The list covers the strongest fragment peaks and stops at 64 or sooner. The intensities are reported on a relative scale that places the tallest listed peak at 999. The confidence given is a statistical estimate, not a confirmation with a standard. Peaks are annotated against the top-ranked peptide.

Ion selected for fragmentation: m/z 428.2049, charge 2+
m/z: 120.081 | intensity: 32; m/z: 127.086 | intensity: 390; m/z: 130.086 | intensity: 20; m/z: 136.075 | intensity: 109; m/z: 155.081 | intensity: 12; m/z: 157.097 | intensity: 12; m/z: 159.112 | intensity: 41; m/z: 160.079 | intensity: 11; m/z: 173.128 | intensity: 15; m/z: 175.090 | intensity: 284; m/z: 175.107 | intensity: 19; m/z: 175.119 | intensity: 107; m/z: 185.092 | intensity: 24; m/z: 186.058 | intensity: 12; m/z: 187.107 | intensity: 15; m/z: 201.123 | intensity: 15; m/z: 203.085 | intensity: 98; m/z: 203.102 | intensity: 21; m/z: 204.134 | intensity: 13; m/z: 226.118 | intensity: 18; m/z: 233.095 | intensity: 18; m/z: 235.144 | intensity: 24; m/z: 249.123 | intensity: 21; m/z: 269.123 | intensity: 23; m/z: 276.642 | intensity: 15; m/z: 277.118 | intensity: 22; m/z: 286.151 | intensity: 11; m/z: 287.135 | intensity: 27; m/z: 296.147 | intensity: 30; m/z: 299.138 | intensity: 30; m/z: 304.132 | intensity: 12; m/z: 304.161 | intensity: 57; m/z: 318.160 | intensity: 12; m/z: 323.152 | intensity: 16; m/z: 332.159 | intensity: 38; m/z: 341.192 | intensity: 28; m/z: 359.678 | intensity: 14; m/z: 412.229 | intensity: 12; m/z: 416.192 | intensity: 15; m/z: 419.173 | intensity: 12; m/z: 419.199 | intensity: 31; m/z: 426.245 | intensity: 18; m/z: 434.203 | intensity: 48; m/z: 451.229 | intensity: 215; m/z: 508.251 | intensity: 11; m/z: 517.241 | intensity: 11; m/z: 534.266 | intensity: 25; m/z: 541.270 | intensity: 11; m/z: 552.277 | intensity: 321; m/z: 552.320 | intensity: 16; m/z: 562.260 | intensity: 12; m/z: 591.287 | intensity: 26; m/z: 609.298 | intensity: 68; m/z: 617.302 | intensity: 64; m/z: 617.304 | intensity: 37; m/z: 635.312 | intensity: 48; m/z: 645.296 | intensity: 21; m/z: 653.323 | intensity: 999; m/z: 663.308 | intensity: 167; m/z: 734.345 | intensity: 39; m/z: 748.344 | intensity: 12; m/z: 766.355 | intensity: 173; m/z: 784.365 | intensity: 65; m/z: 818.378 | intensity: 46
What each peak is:
ion	m/z
y1+	175.119
y2+	304.161
y3+	451.229
y4+	552.277
y4++	276.642
y5+	653.323
y6+	784.365
b2+	203.085
b3+	304.132
y2-H2O+	286.151
y2-NH3+	287.135
y3-NH3+	434.203
y4-H2O+	534.266
y5-H2O+	635.312
y5-H2O++	318.160
y6-H2O+	766.355
a2+	175.090
precursor-H2O++	419.199
internal TT-CO	175.107
internal TT-H2O	185.092
internal TT	203.102
internal MT	233.095
internal TF	249.123
internal FE	277.118
imm(F)	120.081
Ranking:
- AMTTFER - 99%
Modifications: none
Precursor error: -0.5 ppm
Backbone bonds with an ion: 6 of 6
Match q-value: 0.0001
Observed mass: 854.395 Da

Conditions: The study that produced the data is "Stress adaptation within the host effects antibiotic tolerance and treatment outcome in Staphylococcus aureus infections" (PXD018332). Biological source: Staphylococcus aureus. The study asks how host-mediated stress (acidic pH, neutrophils, murine abscesses) and antibiotic treatment promote antibiotic-tolerant persisters in Staphylococcus aureus. Proteomics of insoluble protein fractions was used to link protein aggregation with dormancy and regrowth. Conditions of this sample: extract: insoluble protein fraction, trypsin digest. Protein digestion was performed with trypsin. Acquisition was done on Q Exactive.